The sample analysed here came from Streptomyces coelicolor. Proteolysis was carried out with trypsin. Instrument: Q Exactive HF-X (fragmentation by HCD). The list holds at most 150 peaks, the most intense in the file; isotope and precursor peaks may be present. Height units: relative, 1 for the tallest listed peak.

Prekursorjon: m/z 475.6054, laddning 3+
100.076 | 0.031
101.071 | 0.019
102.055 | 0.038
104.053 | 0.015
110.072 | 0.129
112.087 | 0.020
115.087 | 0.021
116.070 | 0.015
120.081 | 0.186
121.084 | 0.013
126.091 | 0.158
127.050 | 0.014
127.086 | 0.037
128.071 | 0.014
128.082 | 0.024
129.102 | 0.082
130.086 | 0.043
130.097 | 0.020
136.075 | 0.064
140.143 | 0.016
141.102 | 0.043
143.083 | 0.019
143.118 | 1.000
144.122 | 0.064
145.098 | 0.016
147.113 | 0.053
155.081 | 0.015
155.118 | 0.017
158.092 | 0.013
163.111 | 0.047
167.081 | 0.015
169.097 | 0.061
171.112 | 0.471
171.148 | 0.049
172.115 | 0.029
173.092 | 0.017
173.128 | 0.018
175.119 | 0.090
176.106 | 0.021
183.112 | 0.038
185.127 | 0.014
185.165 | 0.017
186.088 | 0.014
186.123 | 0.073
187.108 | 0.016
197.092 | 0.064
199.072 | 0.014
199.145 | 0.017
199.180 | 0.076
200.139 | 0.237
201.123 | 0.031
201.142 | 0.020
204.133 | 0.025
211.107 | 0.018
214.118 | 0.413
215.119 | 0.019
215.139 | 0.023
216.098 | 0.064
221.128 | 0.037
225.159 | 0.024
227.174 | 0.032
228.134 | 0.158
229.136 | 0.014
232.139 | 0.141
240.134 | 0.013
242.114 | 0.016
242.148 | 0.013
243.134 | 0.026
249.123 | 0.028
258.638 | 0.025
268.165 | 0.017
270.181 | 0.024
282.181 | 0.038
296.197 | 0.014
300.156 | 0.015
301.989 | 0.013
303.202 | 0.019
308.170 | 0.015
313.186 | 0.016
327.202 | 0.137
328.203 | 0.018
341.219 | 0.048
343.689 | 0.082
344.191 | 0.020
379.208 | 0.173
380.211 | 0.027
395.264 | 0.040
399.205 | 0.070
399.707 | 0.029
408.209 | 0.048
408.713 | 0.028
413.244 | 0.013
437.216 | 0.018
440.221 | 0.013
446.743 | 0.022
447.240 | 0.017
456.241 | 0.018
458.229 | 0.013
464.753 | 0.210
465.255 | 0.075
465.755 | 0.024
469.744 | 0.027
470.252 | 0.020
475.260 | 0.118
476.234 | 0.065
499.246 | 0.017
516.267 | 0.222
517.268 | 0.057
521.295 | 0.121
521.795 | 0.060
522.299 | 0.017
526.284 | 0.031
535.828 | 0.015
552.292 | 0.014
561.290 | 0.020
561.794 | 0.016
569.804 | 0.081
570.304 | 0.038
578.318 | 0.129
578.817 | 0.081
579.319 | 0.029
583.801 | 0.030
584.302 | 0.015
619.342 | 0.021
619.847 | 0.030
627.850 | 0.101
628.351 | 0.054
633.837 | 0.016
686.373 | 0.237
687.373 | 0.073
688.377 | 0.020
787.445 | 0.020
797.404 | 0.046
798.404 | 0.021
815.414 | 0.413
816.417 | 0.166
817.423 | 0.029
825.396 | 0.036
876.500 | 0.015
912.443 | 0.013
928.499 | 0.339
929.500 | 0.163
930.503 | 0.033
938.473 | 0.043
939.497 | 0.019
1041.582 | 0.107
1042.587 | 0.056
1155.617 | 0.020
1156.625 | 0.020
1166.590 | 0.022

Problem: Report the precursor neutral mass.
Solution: 1423.794 Da, the result of (m/z minus 1.00728) times 3.

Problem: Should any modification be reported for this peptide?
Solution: Yes. Modification list: acetylation on K8.

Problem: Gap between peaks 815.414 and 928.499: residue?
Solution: Spacing 113.085 -> leucine or isoleucine (L/I), residue mass 113.084.

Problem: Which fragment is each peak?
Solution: 175.12 y1 +R; 232.14 y2 +G; 379.21 y3 +F; 516.27 y4 +H; 258.64 y4++; 686.37 y5 +K[Acetyl]; 343.69 y5++; 815.41 y6 +E; 408.21 y6++; 928.50 y7 +L; 464.75 y7++; 1041.58 y8 +L; 521.30 y8++; 1155.62 y9 +N; 578.32 y9++; 627.85 y10++ +V; 171.11 b2 +AV; 270.18 b3 +V; 158.09 y1-NH3; 499.25 y4-NH3; 797.40 y6-H2O; 399.21 y6-H2O++; 456.24 y7-NH3++; 569.80 y9-NH3++; 619.34 y10-NH3++; 143.12 a2; 171.15 int. VV-CO; 186.12 int. VN-CO; 199.15 int. VV; 199.18 int. LL-CO; 200.14 int. NL-CO; 214.12 int. VN; 215.14 int. LE-CO; 227.17 int. LL; 228.13 int. NL; 243.13 int. LE; 300.16 int. EK[Acetyl]; 308.17 int. K[Acetyl]H; 313.19 int. VVN; 327.20 int. VNL; 341.22 int. NLL; 437.22 int. EK[Acetyl]H; 102.06 imm. E; 110.07 imm. H; 112.09 imm. R-NH3; 120.08 imm. F; 126.09 imm. K(ac)-NH3; 121.08 imm. F iso1; 144.12 a2 iso1; 172.12 b2 iso1; 201.14 int. NL-CO iso1; 229.14 int. NL iso1; 328.20 int. VNL iso1; 344.19 y5++ iso1; 380.21 y3 iso1; 399.71 y6-H2O++ iso1; 408.71 y6++ iso1; 465.26 y7++ iso1; 465.76 y7++ iso2; 517.27 y4 iso1; 521.80 y8++ iso1; 522.30 y8++ iso2; 570.30 y9-NH3++ iso1; 578.82 y9++ iso1; 579.32 y9++ iso2; 619.85 y10-NH3++ iso1; 628.35 y10++ iso1; 687.37 y5 iso1; 688.38 y5 iso2; 798.40 y6-H2O iso1; 816.42 y6 iso1; 817.42 y6 iso2; 929.50 y7 iso1; 930.50 y7 iso2; 1042.59 y8 iso1; 1156.63 y9 iso1

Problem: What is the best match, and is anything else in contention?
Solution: AVVNLLEK[Acetyl]HFGR
How sure: 0.99
Runners-up: nothing close

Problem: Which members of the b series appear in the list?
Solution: b2 and b3.

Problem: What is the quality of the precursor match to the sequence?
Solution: Expected m/z 475.6051; deviation +0.6 ppm.